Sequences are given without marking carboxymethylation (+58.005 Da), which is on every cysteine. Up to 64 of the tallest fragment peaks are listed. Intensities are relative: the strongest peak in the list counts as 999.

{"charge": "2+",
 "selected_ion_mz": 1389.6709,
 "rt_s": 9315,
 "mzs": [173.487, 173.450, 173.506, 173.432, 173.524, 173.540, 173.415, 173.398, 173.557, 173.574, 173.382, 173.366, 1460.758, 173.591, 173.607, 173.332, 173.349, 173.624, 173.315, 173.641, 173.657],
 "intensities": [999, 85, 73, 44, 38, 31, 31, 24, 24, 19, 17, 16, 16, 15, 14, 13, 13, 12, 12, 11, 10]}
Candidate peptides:
#1 SSSLSDPLEEWSPIAAIFDTENLEK	0.60
Interpreted peaks:
y13+	1460.758

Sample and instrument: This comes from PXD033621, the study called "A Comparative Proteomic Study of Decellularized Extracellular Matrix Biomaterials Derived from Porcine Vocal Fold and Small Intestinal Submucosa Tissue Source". The sample comes from Sus scrofa. Conditions of this sample: material: vocal fold; treatment: decellularized. Digested with trypsin. Acquisition instrument: Orbitrap Fusion.